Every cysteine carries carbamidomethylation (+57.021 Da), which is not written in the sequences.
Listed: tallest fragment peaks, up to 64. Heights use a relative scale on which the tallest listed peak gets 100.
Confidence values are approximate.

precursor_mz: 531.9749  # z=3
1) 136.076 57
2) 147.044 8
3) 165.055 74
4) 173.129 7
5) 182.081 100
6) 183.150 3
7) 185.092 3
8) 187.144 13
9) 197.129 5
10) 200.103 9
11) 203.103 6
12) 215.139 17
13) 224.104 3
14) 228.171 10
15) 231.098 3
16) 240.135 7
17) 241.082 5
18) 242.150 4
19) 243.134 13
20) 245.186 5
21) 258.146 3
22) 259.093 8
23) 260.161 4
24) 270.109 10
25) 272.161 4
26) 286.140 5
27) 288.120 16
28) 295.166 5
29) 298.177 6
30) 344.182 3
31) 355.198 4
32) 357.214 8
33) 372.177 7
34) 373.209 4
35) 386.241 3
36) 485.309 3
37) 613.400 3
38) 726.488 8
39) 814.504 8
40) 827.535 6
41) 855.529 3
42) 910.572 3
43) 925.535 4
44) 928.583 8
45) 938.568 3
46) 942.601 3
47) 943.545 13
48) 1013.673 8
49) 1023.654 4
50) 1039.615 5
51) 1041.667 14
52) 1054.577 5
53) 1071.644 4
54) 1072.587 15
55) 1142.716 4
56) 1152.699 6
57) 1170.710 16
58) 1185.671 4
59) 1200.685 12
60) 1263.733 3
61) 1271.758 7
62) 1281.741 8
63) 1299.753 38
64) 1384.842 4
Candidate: VKEKKITTLEEIY, 0.99
Mods: none | Monoisotopic mass: 1592.9025 Da | Precursor error: +0.2 ppm | Intensity explained: 62% | Cleavages seen: 11 of 12 | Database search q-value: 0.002 | Neutral mass: 1592.903 Da
Peak identities: [(182.081, "y1"), (295.166, "y2"), (228.171, "b2"), (357.214, "b3"), (485.309, "b4"), (613.400, "b5"), (726.488, "b6"), (827.535, "b7"), (928.583, "b8"), (1041.667, "b9"), (1170.710, "b10"), (1299.753, "b11"), (910.572, "b8-H2O"), (1023.654, "b9-H2O"), (1152.699, "b10-H2O"), (1281.741, "b11-H2O"), (1013.673, "a9"), (1142.716, "a10"), (1271.758, "a11"), (185.092, "internal-TT-H2O"), (187.144, "internal-IT-CO"), (197.129, "internal-IT-H2O"), (203.103, "internal-TT"), (215.139, "internal-IT"), (231.098, "internal-EE-CO"), (240.135, "internal-KE-H2O"), (241.082, "internal-EE-H2O"), (243.134, "internal-LE"), (258.146, "internal-KE"), (259.093, "internal-EE"), (344.182, "internal-TLE"), (372.177, "internal-LEE"), (386.241, "internal-KEK"), (136.076, "imm. Y")]

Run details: Material from Caenorhabditis elegans was analysed. Experimental condition: strain: syp-4::ha(ie29); gfp::cosa-1(meIs8); genotype: HA-tagged SYP-4, GFP-tagged COSA-1; material: meiotic nuclei from germline; time: young adult (48 hours after L1); medium: peptone-enriched nematode growth medium with E. coli OP50; treatment: bait: anti-HA antibody (SYP-4::HA); extract: anti-HA immunoprecipitation, in-gel digestion. Digestion of the proteins employed chymotrypsin.